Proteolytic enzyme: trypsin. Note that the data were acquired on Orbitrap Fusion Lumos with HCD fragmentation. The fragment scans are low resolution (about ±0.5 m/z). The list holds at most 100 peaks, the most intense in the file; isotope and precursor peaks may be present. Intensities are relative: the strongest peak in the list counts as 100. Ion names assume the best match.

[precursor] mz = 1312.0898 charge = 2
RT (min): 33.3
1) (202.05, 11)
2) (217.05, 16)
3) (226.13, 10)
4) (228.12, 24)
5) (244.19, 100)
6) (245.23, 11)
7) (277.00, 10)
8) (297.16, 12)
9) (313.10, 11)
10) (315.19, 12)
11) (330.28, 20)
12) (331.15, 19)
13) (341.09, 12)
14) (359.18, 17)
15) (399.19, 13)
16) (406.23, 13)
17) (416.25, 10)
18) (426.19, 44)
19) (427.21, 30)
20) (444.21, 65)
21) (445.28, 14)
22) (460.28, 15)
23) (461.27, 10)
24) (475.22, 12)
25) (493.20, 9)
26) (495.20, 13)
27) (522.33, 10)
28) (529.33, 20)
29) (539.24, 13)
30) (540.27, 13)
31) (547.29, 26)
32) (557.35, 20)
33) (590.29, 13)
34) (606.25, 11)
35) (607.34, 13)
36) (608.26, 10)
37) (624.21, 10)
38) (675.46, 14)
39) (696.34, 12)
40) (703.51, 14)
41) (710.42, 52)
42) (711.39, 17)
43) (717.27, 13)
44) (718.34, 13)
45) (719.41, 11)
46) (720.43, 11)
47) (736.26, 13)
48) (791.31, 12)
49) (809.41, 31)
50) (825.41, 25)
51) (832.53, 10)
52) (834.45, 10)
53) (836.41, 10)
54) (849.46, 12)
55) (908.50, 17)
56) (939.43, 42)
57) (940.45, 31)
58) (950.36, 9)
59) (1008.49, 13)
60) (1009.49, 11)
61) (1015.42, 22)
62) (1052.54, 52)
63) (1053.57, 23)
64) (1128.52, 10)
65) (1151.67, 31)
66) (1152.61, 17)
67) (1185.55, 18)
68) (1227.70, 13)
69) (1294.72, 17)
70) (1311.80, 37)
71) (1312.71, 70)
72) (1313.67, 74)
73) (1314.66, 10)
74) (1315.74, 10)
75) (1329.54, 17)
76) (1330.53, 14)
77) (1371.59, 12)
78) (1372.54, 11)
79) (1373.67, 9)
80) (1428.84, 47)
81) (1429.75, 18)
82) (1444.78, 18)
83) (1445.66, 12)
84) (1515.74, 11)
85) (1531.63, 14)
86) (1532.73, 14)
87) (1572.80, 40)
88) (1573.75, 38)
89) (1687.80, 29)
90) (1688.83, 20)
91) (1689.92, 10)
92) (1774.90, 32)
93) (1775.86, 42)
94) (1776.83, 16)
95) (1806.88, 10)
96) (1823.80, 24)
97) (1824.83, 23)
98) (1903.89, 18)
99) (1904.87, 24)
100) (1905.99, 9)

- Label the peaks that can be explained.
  {"244.19": "y2+", "359.18": "y3+", "460.28": "y4+", "547.29": "y5+", "710.42": "y6+", "825.41": "y7+", "939.43": "y8+", "1052.54": "y9+", "1151.67": "y10+", "1314.66": "y11+", "1371.59": "y12+", "1428.84": "y13+", "1515.74": "y14+", "1572.80": "y15+", "1687.80": "y16+", "1774.90": "y17+", "1903.89": "y18+", "228.12": "b2+", "315.19": "b3+", "444.21": "b4+", "557.35": "b5+", "720.43": "b6+", "849.46": "b7+", "226.13": "y2-H2O+", "297.16": "b3-H2O+", "426.19": "b4-H2O+", "539.24": "b5-H2O+", "540.27": "b5-NH3+", "416.25": "a4+", "908.50": "a8+", "529.33": "a5+ or y5-H2O+", "445.28": "b4+ isotope", "711.39": "y6+ isotope", "940.45": "y8+ isotope", "1053.57": "y9+ isotope", "1152.61": "y10+ isotope", "1315.74": "y11+ isotope", "1372.54": "y12+ isotope", "1429.75": "y13+ isotope", "1573.75": "y15+ isotope", "1688.83": "y16+ isotope", "1775.86": "y17+ isotope", "1904.87": "y18+ isotope"}

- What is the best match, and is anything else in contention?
  LNSEIYESDGSGGYVLNDYSTDPK
Estimated confidence: 0.99
Other possibilities: nothing close